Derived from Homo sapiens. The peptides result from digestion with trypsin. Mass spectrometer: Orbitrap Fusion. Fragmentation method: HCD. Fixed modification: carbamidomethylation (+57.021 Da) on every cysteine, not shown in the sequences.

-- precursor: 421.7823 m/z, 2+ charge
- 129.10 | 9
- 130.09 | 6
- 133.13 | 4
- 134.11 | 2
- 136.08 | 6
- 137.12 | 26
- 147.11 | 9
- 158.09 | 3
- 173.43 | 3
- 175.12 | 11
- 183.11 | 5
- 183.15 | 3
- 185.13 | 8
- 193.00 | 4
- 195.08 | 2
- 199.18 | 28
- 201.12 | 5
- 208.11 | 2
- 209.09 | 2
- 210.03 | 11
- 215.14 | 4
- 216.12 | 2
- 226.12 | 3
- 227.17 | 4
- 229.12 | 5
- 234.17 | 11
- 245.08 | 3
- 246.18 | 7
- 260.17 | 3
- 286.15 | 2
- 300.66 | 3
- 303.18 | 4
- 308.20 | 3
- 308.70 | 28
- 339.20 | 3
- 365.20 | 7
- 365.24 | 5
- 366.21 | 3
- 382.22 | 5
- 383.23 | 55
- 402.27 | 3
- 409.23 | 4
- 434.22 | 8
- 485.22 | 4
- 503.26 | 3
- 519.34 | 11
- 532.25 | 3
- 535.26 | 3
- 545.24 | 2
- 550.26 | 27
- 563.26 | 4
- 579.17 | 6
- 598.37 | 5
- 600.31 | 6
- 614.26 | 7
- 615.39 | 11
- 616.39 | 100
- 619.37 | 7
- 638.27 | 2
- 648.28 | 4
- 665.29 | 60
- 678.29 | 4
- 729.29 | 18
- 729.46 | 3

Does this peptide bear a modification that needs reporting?
Yes, this peptide has a heavy SILAC label on K4 and a heavy SILAC label on R7.

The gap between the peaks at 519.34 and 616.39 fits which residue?
The separation is 97.05, consistent with proline (P) at residue mass 97.05.

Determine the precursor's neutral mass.
841.550 Da, from (m/z − 1.00728) × 2.

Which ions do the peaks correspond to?
y1 +R(+10) (185.13) | y3 +PT (383.23) | y4 +K(+8) (519.34) | y4(2+) (260.17) | y5 +P (616.39) | y5(2+) (308.70) | y6(2+) +L (365.24) | b2 +IL (227.17) | a2 (199.18)

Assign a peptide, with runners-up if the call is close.
ILPK(+8)PTR(+10) (confidence 0.99)